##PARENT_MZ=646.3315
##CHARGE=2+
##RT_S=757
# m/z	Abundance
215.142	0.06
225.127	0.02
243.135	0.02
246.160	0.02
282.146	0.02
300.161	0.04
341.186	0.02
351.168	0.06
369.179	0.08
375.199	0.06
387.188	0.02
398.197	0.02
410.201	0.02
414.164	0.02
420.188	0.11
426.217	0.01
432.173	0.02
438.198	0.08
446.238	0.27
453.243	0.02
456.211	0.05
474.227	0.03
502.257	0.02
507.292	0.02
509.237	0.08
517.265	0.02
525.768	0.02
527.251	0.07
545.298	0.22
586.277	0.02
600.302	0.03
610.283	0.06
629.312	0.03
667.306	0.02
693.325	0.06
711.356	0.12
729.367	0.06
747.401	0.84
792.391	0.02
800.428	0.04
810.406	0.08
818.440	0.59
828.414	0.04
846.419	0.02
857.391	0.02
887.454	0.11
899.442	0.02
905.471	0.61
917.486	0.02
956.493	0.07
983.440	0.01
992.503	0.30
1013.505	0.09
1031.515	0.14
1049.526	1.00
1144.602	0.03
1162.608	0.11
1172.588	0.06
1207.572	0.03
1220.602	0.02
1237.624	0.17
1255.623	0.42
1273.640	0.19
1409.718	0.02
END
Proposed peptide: EIGSSATTVAEAR 0.99
Modifications: none
Elemental formula: C52H90N16O22
Monoisotopic mass: 1290.6416 Da
Mass error: +5.3 ppm
Intensity explained: 66%
Bonds covered: 9 of 12
Residues whose order the peaks leave open: T7-V9, A12-R13
Interpreted peaks:
mz,ion
246.160,y2
375.199,y3
446.238,y4
747.401,y7
818.440,y8
905.471,y9
453.243,y9^2
992.503,y10
1049.526,y11
1162.608,y12
243.135,b2
300.161,b3
387.188,b4
474.227,b5
846.419,b9
800.428,y8-18
887.454,y9-18
1031.515,y11-18
1144.602,y12-18
225.127,b2-18
282.146,b3-18
369.179,b4-18
456.211,b5-18
527.251,b6-18
828.414,b9-18
899.442,b10-18
215.142,a2

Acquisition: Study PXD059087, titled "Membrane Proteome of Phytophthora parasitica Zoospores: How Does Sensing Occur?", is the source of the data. Origin (species): Phytophthora nicotianae. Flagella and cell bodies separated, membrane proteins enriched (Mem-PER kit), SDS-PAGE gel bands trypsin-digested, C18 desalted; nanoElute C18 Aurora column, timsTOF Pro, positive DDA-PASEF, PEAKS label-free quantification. Sample details: material: zoospore flagella membrane fraction; time: zoospore stage; medium: V8 liquid medium, then 2% water agar for 7 days, zoospores released in water; extract: membrane-enriched (Mem-PER), SDS-PAGE gel band in-gel tryptic digest. Digestion enzyme: trypsin. Instrument | timsTOF Pro.